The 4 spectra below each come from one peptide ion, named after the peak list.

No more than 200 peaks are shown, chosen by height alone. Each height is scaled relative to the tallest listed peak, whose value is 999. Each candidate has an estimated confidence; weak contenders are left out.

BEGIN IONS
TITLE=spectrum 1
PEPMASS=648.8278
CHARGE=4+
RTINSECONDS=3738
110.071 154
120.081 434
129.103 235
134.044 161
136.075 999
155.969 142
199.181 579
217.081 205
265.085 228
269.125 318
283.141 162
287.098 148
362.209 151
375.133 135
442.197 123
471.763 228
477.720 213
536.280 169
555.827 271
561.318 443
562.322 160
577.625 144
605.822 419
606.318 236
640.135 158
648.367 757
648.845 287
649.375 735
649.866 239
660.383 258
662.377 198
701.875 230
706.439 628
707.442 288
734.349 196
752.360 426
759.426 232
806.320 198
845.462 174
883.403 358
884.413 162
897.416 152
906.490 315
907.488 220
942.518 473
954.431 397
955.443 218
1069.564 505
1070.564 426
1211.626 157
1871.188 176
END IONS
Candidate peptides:
- HGLEVSEMAVSELPGNPNAVWTVR [fairly confident]
Identified fragments: 110.07 = imm(H) | 269.13 = int PGN | 283.14 = int PNA | 442.20 = b_8++ | 471.76 = y_8++ | 477.72 = b_9++ | 536.28 = b_5+ | 561.32 = y_4+ | 562.32 = y_4+ isotope | 605.82 = y_11++ | 606.32 = y_11++ isotope | 660.38 = y_5+ | 734.35 = b_7-H2O+ | 752.36 = b_7+ | 845.46 = y_7+ | 883.40 = b_8+ | 884.41 = b_8+ isotope | 942.52 = y_8+ | 954.43 = b_9+

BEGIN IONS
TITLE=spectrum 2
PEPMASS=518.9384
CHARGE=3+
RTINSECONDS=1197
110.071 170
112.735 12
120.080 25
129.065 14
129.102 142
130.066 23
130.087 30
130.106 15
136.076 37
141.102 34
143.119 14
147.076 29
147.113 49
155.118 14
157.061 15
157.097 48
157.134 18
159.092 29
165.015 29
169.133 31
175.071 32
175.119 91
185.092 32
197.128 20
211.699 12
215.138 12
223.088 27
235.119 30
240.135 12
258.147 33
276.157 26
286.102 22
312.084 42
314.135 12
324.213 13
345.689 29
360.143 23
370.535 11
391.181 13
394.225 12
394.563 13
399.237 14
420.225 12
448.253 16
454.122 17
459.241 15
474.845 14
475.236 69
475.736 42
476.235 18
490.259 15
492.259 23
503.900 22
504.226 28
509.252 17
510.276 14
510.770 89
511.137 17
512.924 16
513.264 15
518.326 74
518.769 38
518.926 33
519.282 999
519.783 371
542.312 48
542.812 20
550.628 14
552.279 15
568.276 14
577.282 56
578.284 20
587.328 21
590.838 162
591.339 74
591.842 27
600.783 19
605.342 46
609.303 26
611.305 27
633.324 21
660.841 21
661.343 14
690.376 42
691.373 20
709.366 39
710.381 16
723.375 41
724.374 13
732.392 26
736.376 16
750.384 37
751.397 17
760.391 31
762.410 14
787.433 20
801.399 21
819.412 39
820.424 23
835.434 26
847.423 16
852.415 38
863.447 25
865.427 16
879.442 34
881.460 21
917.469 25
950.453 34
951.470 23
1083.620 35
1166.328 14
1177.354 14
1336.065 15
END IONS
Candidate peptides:
- HPVSALMEIC(+57.02)NKR [fairly confident]
Identified fragments: 110.07 = imm(H) | 175.12 = y_1+ | 235.12 = b_2+ | 345.69 = y_5++ | 492.26 = b_5+ | 512.92 = precursor-H2O+++ | 577.28 = y_4+ | 578.28 = y_4+ isotope | 587.33 = b_6-H2O+ | 605.34 = b_6+ | 611.31 = y_10++ | 660.84 = y_11++ | 661.34 = y_11++ isotope | 690.38 = y_5+ | 709.37 = y_12++ | 736.38 = b_7+ | 801.40 = y_6-H2O+ | 819.41 = y_6+ | 847.42 = b_8-H2O+ | 865.43 = b_8+ | 950.45 = y_7+

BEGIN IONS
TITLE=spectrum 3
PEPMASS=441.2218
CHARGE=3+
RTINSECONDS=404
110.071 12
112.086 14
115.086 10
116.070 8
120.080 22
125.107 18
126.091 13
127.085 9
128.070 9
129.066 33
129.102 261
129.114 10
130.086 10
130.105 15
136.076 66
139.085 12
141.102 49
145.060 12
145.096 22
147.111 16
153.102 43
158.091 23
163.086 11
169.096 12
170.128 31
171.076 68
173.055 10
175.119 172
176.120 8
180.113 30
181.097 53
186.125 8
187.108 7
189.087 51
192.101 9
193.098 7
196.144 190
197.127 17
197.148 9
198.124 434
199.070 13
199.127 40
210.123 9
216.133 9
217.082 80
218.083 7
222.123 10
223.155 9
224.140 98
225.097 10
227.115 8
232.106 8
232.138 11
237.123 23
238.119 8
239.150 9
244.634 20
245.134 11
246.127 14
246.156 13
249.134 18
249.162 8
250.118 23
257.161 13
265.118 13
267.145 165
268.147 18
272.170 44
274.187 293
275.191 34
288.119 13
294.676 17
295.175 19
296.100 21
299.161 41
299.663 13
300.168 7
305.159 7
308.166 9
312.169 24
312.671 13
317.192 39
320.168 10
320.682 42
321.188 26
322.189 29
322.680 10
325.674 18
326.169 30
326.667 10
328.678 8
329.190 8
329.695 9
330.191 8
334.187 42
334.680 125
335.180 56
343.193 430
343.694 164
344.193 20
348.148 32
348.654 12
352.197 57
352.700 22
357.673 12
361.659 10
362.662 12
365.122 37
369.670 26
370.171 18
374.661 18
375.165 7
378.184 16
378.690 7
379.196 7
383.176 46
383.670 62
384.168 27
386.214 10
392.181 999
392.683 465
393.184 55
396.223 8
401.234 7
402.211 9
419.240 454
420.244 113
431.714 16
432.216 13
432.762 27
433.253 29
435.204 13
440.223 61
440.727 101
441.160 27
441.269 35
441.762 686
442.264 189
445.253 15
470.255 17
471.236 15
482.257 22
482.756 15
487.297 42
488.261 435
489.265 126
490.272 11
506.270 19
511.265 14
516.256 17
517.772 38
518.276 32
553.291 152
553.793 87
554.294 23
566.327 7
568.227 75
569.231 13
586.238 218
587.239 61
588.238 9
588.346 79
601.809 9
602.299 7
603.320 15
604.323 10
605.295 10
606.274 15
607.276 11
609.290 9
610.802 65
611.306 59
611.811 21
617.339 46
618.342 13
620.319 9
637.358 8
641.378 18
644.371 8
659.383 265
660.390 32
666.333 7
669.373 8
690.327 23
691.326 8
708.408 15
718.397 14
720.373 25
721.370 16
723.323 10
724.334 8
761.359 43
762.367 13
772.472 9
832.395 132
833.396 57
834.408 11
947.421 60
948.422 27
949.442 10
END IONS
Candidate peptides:
- TDAASRPYADVR [fairly confident]
Identified fragments: 112.09 = imm(R-NH3) | 129.11 = imm(R) | 136.08 = imm(Y) | 158.09 = y_1-NH3+ | 175.12 = y_1+ | 176.12 = y_1+ isotope | 189.09 = a_2+ | 199.07 = b_2-H2O+ | 217.08 = b_2+ | 218.08 = b_2+ isotope | 257.16 = y_2-NH3+ | 274.19 = y_2+ | 275.19 = y_2+ isotope | 288.12 = b_3+ | 482.26 = y_8++ | 482.76 = y_8++ isotope | 517.77 = y_9++ | 518.28 = y_9++ isotope | 553.29 = y_10++ | 553.79 = y_10++ isotope | 554.29 = y_10++ 2nd isotope | 610.80 = y_11++ | 611.31 = y_11++ isotope | 611.81 = y_11++ 2nd isotope | 720.37 = y_6+ | 721.37 = y_6+ isotope

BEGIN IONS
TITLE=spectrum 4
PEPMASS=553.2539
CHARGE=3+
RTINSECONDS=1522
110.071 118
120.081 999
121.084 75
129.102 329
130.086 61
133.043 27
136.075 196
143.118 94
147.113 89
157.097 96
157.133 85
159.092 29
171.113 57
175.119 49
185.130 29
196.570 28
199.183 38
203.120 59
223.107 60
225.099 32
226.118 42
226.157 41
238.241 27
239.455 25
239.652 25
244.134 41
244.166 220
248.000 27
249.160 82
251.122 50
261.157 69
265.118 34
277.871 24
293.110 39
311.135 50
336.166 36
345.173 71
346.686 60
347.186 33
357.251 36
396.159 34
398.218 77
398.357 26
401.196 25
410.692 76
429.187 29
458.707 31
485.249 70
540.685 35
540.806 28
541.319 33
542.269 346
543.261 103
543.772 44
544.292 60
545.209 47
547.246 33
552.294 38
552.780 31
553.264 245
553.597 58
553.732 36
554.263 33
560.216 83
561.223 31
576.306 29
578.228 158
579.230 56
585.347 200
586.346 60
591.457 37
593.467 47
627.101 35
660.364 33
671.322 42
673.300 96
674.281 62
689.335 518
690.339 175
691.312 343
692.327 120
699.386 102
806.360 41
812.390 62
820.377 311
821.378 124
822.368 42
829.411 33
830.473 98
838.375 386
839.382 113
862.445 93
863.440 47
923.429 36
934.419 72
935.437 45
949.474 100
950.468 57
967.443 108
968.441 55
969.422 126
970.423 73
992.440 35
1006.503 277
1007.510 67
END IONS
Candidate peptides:
- KSDC(+57.02)SLFMFGSHNK [confident]
Identified fragments: 110.07 = imm(H) | 120.08 = imm(F) | 121.08 = imm(F) isotope | 129.10 = y_1-H2O+ | 130.09 = y_1-NH3+ | 133.04 = imm(C(cam)) | 147.11 = y_1+ | 225.10 = int SH | 244.13 = y_2-NH3+ | 261.16 = y_2+ | 336.17 = y_6-H2O++ | 345.17 = y_6++ | 398.22 = y_3+ | 410.69 = y_7++ | 429.19 = int FGSH | 485.25 = y_4+ | 542.27 = y_5+ | 547.25 = precursor-H2O+++ | 560.22 = b_5-H2O+ | 561.22 = b_5-H2O+ isotope | 578.23 = b_5+ | 579.23 = b_5+ isotope | 671.32 = y_6-H2O+ | 673.30 = b_6-H2O+ | 674.28 = b_6-NH3+ | 689.34 = y_6+ | 690.34 = y_6+ isotope | 691.31 = b_6+ | 820.38 = y_7+ | 821.38 = y_7+ isotope | 838.38 = b_7+ | 839.38 = b_7+ isotope | 967.44 = y_8+ | 968.44 = y_8+ isotope | 969.42 = b_8+ | 970.42 = b_8+ isotope

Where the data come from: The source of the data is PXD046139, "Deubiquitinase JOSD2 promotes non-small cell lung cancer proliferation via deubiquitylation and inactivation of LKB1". The origin of the sample is Homo sapiens. The study asks how the deubiquitinase JOSD2 promotes non-small cell lung cancer growth, and it identifies LKB1 as a substrate whose kinase activity JOSD2 suppresses. Experimental condition: material: cell lysate affinity pull-down. Peptides were generated by digestion with trypsin. The spectra come from Q Exactive Plus, and fragmentation was by HCD.